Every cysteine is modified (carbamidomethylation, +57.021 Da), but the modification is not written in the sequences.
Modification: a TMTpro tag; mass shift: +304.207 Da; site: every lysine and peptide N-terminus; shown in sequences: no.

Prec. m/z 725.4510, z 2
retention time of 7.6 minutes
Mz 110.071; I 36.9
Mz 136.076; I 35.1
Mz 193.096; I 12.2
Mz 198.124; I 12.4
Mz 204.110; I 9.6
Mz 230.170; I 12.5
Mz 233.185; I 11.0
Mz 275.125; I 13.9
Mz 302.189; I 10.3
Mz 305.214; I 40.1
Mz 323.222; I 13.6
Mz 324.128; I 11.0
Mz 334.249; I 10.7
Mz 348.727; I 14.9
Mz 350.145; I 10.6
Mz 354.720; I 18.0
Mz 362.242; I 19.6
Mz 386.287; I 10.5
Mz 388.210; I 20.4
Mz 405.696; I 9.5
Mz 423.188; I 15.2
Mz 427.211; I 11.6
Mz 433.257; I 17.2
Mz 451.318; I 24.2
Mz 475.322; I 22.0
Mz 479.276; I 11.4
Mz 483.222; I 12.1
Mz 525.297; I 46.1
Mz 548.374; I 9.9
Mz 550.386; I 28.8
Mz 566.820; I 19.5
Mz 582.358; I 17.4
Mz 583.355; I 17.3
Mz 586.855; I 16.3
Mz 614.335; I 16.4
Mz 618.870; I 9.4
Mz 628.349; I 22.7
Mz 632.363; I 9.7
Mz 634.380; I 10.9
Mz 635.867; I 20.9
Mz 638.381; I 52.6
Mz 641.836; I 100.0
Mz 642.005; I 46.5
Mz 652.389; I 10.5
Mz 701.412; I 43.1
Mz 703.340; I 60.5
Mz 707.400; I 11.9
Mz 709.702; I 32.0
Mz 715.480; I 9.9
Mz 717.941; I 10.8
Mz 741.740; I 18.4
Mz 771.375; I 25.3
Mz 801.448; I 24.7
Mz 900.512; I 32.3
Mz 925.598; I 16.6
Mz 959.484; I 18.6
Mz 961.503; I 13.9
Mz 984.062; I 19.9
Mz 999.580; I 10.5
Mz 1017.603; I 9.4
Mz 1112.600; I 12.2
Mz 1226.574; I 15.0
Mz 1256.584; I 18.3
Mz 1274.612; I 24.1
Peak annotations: [(638.381, "b3"), (525.297, "b2"), (305.214, "cleaved tag"), (136.076, "immonium Y"), (900.512, "b5"), (550.386, "y2"), (801.448, "b4"), (451.318, "y1"), (925.598, "y5"), (999.580, "b6")]
Sequence: GYIYVVK
ID confidence: almost certain, 99%
Next best: none in contention
Elemental formula: C58[13C]14H114N10[15N]4O16
Theoretical neutral mass: 1448.8888 Da
Error: -1.0 ppm
Bond coverage: 5 of 6
From protein: Phosphatidylinositol 4-phosphate 3-kinase C2 domain-containing subunit beta (PIK3C2B, O00750)
Residues: 1384-1390
Organism: Homo sapiens
Neutral mass: 1448.887 Da
Order taken from the database: G1-Y2

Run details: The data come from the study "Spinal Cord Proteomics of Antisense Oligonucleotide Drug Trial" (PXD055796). organism=Homo sapiens. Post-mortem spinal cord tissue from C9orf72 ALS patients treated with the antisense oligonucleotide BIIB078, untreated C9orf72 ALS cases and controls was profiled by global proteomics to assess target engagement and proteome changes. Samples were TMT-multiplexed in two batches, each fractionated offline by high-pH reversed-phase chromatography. Sample conditions: run type: fraction series; material: spinal cord tissue; extract: high-pH reversed-phase peptide fraction; fraction: 25. Digestion enzyme: trypsin. Run on Orbitrap Astral, fragmented with HCD.